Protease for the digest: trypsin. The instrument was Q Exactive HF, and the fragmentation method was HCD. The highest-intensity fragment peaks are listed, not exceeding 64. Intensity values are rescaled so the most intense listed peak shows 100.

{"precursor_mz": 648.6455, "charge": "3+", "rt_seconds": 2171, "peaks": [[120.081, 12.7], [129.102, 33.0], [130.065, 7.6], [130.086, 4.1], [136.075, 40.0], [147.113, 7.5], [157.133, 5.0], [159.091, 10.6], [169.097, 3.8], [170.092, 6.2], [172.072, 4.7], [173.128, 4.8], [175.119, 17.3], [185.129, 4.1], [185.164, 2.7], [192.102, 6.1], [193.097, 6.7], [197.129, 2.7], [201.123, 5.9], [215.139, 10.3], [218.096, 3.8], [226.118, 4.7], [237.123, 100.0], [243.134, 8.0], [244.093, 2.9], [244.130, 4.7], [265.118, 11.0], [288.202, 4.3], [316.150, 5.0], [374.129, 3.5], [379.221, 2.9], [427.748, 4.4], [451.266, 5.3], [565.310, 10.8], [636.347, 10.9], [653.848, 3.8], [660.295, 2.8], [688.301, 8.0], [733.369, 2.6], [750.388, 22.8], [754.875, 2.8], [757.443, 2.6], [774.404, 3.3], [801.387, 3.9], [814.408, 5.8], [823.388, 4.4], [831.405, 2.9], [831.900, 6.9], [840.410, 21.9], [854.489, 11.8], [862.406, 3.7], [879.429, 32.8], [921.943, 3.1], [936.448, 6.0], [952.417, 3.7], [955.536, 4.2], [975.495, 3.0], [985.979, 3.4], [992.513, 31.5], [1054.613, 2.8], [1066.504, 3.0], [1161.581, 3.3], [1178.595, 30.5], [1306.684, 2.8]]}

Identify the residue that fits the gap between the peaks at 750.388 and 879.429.
The distance between the peaks is 129.041, which fits the residue mass of glutamate (E), 129.043.

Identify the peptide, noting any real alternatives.
TYGNSDKWLENANYLR (99%)

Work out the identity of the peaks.
Y immonium	136.075
W immonium	159.091
int. GN	172.072
y1	175.119
int. LE-28	215.139
a2	237.123
int. LE	243.134
int. EN	244.093
int. DK	244.130
b2	265.118
y2	288.202
int. GNSD	374.129
y3	451.266
y4	565.310
y5	636.347
y10^2	653.848
y6-17	733.369
y6	750.388
y12^2	754.875
y14-18^2	831.405
y14-17^2	831.900
y14^2	840.410
y7-17	862.406
y7	879.429
y15^2	921.943
b8	952.417
y8-17	975.495
y8	992.513
y9	1178.595
y10	1306.684

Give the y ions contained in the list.
y1, y2, y3, y4, y5, y6, y7, y8, y9, y10, y12, y14 and y15.

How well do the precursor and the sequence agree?
Taking 648.6464 as the calculated m/z, the error equals -1.4 ppm.

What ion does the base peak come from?
The m/z 237.123 peak is a2, meaning the first 2 residues (TY), charge 1+, minus CO.

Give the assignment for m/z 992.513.
What appears at m/z 992.513 is y8, namely the last 8 residues (LENANYLR), charge 1+.